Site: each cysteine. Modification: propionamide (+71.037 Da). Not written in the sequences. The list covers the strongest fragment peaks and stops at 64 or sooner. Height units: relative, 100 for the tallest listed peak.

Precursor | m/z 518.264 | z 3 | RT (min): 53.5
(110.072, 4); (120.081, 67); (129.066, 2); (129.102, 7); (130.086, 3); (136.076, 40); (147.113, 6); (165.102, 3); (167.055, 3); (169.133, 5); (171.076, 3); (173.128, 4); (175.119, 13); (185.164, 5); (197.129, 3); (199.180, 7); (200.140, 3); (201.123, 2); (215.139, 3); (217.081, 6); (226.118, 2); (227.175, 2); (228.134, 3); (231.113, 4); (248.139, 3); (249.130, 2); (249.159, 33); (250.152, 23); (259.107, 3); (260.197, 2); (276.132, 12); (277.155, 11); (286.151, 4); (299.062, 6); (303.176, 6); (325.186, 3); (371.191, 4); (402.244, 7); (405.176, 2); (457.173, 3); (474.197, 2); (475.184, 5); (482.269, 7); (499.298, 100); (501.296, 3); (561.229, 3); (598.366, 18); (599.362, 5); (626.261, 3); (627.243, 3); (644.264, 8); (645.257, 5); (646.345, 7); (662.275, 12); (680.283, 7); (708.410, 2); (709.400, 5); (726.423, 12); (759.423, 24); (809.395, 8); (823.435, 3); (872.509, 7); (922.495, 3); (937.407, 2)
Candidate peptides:
- QFTDSTFQVPVQR (99%)
Modified residues: none; Calculated mass: 1551.7682 Da; Source protein: ferroxidase (CP, A0AAA9T0U0); Location: 776-788; Protein's organism: Bos taurus; Precursor neutral mass: 1551.770 Da
Fragment ions: 120.081 = Imm-F, 169.133 = int VP-28, 175.119 = y1, 197.129 = int VP, 200.140 = int QV-28, 217.081 = int TD, 228.134 = int QV, 248.139 = a2, 250.152 = y4^2+, 259.107 = b2-17, 276.132 = b2, 286.151 = y2-17, 303.176 = y2, 325.186 = int QVP, 402.244 = y3, 474.197 = b4-18, 475.184 = b4-17, 482.269 = y4-17, 499.298 = y4, 561.229 = b5-18, 598.366 = y5, 662.275 = b6-18, 680.283 = b6, 709.400 = y6-17, 726.423 = y6, 937.407 = b8-18

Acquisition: Sampled organism(s): Bos taurus. Protease for the digest: trypsin. The spectra were recorded on Q Exactive HF.